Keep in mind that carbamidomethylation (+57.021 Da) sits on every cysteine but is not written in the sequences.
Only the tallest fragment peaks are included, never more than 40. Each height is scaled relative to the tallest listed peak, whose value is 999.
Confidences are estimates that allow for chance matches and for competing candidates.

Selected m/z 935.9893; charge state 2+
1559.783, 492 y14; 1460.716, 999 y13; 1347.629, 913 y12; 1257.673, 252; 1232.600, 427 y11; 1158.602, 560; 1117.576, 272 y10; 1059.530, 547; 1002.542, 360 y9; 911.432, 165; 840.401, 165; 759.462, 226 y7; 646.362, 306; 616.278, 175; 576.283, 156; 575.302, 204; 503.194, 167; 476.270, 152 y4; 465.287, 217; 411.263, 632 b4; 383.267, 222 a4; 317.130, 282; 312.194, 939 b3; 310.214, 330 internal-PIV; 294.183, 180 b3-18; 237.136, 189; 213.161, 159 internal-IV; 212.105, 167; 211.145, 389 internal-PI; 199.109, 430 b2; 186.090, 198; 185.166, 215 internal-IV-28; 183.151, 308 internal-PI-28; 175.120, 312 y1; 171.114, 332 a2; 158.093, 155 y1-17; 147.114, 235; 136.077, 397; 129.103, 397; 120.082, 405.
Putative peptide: TPIVIDDDNELGLMAVR (99%)
Mods: none; Formula: C80H135N21O28S; Precursor error: +7.2 ppm; Intensity explained: 62%; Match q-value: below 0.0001; Residues whose order the peaks leave open: T1-P2, N9-E10, L11-L13, M14-V16

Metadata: Sample: Arabidopsis thaliana. The proteins underwent trypsin digestion. Mass spectrometer used: Q Exactive.